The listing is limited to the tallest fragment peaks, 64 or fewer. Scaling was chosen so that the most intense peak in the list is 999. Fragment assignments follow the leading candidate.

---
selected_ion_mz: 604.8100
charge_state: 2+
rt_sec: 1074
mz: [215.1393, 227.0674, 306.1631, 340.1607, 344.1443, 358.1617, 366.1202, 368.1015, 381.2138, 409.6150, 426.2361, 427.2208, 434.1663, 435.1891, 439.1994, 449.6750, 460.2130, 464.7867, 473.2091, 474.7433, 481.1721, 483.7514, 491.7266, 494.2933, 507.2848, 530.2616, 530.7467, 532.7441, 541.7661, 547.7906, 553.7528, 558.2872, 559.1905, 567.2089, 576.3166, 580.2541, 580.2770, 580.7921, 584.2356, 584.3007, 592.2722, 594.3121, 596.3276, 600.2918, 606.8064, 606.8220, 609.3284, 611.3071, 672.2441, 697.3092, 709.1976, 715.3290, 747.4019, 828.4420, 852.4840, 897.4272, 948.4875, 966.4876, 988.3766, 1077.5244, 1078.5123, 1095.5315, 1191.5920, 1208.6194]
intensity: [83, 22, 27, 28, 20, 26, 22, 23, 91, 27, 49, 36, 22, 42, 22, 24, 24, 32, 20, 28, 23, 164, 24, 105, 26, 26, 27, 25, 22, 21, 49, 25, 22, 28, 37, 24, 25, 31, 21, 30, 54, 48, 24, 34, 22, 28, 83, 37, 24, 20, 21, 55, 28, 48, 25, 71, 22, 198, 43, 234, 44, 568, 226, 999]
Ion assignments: 381.21 is y(3), 494.29 is y(4), 609.33 is y(5), 426.24 is y(7)^2, 966.49 is y(8), 483.75 is y(8)^2, 1095.53 is y(9), 358.16 is b(3), 600.29 is b(5), 715.33 is b(6), 948.49 is y(8)-18, 474.74 is y(8)-18^2, 1077.52 is y(9)-18, 1078.51 is y(9)-17, 697.31 is b(6)-18, 897.43 is b(8)-18, 215.14 is a(2), 1208.62 is prec
Interpretation: IEDNKDISFK (99%)
Mods: none | Calculated monoisotopic mass: 1207.6085 Da | Error: -2.5 ppm | Share of listed intensity explained: 66% | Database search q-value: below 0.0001 | Neutral mass: 1207.605 Da | Order taken from the database: N4-K5, S8-K10

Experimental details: The sample was sourced from Brucella abortus. Digested with trypsin. The peptides were measured on timsTOF Pro.